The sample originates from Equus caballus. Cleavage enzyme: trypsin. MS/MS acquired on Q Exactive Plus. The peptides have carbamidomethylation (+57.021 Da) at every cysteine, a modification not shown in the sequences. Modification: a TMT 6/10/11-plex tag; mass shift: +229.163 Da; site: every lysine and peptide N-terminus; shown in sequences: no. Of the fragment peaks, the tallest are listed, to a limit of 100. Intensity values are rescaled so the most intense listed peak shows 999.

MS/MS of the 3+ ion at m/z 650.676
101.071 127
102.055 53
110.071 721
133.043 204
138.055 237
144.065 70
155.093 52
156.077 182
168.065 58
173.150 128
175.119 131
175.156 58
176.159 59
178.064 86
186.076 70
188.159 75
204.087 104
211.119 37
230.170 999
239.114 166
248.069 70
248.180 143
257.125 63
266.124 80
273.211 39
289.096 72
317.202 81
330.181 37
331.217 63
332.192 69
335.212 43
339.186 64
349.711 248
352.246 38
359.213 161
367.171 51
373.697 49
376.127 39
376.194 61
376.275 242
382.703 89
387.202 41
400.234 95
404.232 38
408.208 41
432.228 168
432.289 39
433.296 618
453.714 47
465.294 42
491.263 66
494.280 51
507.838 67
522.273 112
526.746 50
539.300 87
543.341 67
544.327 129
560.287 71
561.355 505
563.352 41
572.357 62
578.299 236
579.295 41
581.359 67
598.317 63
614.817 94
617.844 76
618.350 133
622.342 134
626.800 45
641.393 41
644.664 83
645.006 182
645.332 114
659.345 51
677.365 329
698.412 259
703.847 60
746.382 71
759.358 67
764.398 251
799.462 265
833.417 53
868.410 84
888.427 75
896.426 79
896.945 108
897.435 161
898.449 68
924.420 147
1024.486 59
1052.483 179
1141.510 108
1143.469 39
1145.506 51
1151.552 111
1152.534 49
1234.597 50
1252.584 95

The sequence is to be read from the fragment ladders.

Precursor m/z 650.676, charge 3+, neutral mass 1949.006 Da.

The y series is read from the C-terminus and starts from water plus a proton (19.018):
y1 376.275: +357.257 = K(+229.16)
y2 433.296: +57.021 = G
y3 561.355: +128.059 = Q
y4 698.412: +137.057 = H
y5 799.462: +101.050 = T
Gap between the last y ion and the whole peptide (MH+): 1150.55 = a gap, left open

b-ion series, N-terminus onward, starting at 1.007 (a proton):
b1 317.202: +316.195 = S with the terminal +229.16
b2 404.232: +87.030 = S
b3 491.263: +87.031 = S
b4 578.299: +87.036 = S
b5 677.365: +99.066 = V
b6 764.398: +87.033 = S
b7 924.420: +160.022 = C(+57.02)
b8 1052.483: +128.063 = Q
b9 1151.552: +99.069 = V

The match is the peptide SSSSVSCQVTHQGK. Its calculated mass is 1949.004 Da.

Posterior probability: 0.99
Identified fragments: 101.07 = imm(Q), 110.07 = imm(H), 133.04 = imm(C(cam)), 211.12 = int TH-CO, 230.17 = intact tag, 239.11 = int TH, 248.07 = int SC, 266.12 = int HQ, 289.10 = int CQ, 317.20 = b1, 349.71 = y4 2+, 367.17 = int THQ, 376.13 = int SCQ, 376.28 = y1, 400.23 = y5 2+, 404.23 = b2, 433.30 = y2, 491.26 = b3, 543.34 = y3-H2O, 544.33 = y3-NH3, 560.29 = b4-H2O, 561.36 = y3, 578.30 = b4, 644.66 = p-H2O 3+, 677.37 = b5, 698.41 = y4, 746.38 = b6-H2O, 759.36 = b12 2+, 764.40 = b6, 799.46 = y5, 896.43 = a7, 924.42 = b7, 1024.49 = a8, 1052.48 = b8, 1151.55 = b9, 1234.60 = b10-H2O